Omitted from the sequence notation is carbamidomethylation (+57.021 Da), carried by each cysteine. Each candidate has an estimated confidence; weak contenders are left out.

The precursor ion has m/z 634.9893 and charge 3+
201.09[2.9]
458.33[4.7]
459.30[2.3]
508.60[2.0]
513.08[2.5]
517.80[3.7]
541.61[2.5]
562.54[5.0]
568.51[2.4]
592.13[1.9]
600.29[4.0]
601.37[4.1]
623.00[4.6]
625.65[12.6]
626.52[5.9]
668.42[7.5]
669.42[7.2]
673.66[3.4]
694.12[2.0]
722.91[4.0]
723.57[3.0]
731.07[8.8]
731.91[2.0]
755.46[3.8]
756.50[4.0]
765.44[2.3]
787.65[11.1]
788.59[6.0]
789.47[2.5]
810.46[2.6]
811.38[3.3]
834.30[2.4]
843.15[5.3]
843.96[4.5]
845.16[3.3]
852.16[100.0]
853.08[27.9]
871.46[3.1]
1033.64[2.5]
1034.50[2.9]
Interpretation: TVELDTYLDDKAVQHR
Match confidence: 99%
Elemental formula: C82H131N23O29 | Theoretical neutral mass: 1901.9483 Da | Mass error: -1.2 ppm | Cleavages seen: 3 of 15 | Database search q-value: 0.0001 | Precursor neutral mass: 1901.946 Da | Residues whose order the peaks leave open: T1-V2, E3-L4, D5-T6, Y7-R16
Peaks accounted for: 623.00 y10^2+; 731.07 y12^2+; 852.16 y14^2+; 201.09 b2; 787.65 y13^2+ or b14-H2O^2+

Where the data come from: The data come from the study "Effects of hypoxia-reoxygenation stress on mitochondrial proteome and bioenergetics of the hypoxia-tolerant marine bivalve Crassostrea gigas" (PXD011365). The origin of the sample is Magallana gigas. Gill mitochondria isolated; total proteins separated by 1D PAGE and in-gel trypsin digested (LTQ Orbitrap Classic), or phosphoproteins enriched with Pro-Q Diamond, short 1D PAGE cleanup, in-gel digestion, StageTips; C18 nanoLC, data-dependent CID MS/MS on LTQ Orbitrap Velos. The sample: material: gill mitochondria; extract: phosphoprotein-enriched mitochondrial proteins. The digestion used trypsin. Low-resolution MS/MS; allow 0.5 m/z on fragment masses.